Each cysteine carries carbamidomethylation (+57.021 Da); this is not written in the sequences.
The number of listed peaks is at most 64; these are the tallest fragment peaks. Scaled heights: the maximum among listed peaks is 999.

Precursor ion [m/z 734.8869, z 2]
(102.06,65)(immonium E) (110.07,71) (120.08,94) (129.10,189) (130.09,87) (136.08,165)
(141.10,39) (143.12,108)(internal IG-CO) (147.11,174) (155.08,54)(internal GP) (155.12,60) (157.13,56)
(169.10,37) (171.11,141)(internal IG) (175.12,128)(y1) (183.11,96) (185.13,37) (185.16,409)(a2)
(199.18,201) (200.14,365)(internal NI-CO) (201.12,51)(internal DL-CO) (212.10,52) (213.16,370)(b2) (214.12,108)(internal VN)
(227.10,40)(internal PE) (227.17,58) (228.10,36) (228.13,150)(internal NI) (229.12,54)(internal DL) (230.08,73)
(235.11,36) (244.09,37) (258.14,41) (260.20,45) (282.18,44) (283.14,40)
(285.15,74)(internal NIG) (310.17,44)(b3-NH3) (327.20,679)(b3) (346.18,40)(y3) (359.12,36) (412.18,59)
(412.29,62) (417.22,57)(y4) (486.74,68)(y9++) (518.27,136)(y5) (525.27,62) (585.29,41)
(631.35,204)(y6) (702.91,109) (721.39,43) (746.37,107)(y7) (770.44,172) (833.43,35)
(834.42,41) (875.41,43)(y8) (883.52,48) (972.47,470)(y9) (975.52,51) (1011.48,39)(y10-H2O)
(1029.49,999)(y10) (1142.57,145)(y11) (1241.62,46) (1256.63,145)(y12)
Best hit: LVNIGPEDLTAGNR
Estimated confidence: 90%
Competing matches: none
Modifications: none; Calculated monoisotopic mass: 1467.7682 Da; Error: -6.1 ppm; Matched intensity: 67%; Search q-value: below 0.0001; Protein: Calponin-homology (CH) domain-containing protein (PANT1444_LOCUS19098, A0A7S0NE91); Location: 100-113

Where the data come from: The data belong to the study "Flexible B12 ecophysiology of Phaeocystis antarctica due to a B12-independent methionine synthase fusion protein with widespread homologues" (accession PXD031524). Origin (species): Phaeocystis antarctica. The proteins were cleaved with trypsin. Acquisition instrument: Q Exactive.